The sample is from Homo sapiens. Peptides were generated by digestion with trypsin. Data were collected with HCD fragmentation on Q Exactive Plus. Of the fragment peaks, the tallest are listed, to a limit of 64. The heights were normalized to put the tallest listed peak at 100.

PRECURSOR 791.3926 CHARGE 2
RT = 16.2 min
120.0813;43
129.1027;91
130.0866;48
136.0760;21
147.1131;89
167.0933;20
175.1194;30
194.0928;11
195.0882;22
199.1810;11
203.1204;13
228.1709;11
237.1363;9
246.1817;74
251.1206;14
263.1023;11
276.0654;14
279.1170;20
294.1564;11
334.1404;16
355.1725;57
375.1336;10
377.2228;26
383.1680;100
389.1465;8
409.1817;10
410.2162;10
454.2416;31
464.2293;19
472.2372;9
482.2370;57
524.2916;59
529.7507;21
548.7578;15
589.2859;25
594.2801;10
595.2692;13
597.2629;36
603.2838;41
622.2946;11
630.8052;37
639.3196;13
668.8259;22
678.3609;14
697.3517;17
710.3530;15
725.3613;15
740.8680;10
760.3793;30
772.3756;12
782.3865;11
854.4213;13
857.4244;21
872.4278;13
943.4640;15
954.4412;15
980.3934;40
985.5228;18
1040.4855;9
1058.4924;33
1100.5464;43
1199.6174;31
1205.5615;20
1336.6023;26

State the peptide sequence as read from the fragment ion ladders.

Precursor m/z = 791.3926, charge = 2+, neutral mass = 1580.771 Da.

From a start of water plus a proton (19.018), the y ions read from the C-terminal end:
y1 147.1131: +128.0953 = K
y2 246.1817: +99.0686 = V
y3 377.2228: +131.0411 = M
y4 524.2916: +147.0688 = F
y5 639.3196: +115.0280 = D
y6 710.3530: +71.0334 = A
y7 857.4244: +147.0714 = F
y8 985.5228: +128.0984 = K
y9 1100.5464: +115.0236 = D
y10 1199.6174: +99.0710 = V
Remainder from the last y ion to MH+: 382.16 = a gap (residues unknown)

b series, reading in from the N-terminus, initial value a proton (1.007):
b ion 383.1680: +382.1607 = a gap (residues unknown)
b ion 482.2370: +99.0690 = V
b ion 597.2629: +115.0259 = D
b ion 725.3613: +128.0984 = K
b ion 872.4278: +147.0665 = F
b ion 943.4640: +71.0362 = A
b ion 1058.4924: +115.0284 = D
b ion 1205.5615: +147.0691 = F
b ion 1336.6023: +131.0408 = M
Difference between MH+ less water and the last b ion: 227.17 = a mass that would fit K + V

Sequence with mass gaps: [382.1607]VDKFADFMVK.

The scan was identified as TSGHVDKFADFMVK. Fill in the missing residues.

382.1607 = TSGH (calculated 382.160)
Calculated mass 1580.766 Da; observed 1580.771 Da.

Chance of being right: 0.99
Ion assignments:
* 120.0813 = immonium F
* 129.1027 = y1-H2O
* 130.0866 = y1-NH3
* 147.1131 = y1
* 167.0933 = GH-CO internal
* 195.0882 = GH internal
* 228.1709 = y2-H2O
* 237.1363 = HV internal
* 246.1817 = y2
* 251.1206 = FM-CO internal
* 263.1023 = DF internal
* 279.1170 = FM internal
* 294.1564 = GHV internal
* 334.1404 = FAD internal
* 355.1725 = a4
* 377.2228 = y3
* 383.1680 = b4
* 409.1817 = GHVD internal
* 454.2416 = a5
* 464.2293 = b5-H2O
* 472.2372 = b9++
* 482.2370 = b5
* 524.2916 = y4
* 529.7507 = b10++
* 594.2801 = b11-H2O++
* 597.2629 = b6
* 603.2838 = b11++
* 622.2946 = y5-NH3
* 639.3196 = y5
* 697.3517 = y12++
* 710.3530 = y6
* 725.3613 = b7
* 740.8680 = y13++
* 782.3865 = precursor-H2O++
* 854.4213 = b8-H2O
* 857.4244 = y7
* 872.4278 = b8
* 943.4640 = b9
* 985.5228 = y8
* 1040.4855 = b10-H2O
* 1058.4924 = b10
* 1100.5464 = y9
* 1199.6174 = y10
* 1205.5615 = b11
* 1336.6023 = b12